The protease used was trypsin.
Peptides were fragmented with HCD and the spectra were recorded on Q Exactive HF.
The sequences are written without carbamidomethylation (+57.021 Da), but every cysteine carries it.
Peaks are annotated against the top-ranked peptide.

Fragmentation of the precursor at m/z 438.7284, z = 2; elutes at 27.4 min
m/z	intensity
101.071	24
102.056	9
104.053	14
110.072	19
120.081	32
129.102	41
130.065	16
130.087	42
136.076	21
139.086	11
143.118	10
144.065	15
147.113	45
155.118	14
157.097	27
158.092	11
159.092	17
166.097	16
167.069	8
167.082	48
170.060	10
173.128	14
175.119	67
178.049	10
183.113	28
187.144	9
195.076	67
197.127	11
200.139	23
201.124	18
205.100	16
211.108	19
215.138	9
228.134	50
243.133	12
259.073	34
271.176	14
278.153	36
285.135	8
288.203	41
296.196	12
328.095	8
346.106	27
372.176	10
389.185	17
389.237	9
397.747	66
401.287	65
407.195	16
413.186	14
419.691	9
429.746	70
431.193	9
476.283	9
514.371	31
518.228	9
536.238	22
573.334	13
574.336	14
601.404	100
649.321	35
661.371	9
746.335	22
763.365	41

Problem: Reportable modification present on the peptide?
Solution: No, none to report.

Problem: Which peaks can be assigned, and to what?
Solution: 102.056: imm(E) | 104.053: imm(M) | 129.102: y1-H2O | 130.087: y1-NH3 | 147.113: y1 | 200.139: a2 | 211.108: b2-NH3 | 228.134: b2 | 278.153: y2 | 372.176: internal IEE | 389.185: y3-H2O | 407.195: y3 | 518.228: y4-H2O | 536.238: y4 | 649.321: y5 | 746.335: y6-NH3 | 763.365: y6

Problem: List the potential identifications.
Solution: LNIEEMK, probability 99%

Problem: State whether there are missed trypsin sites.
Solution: None were missed.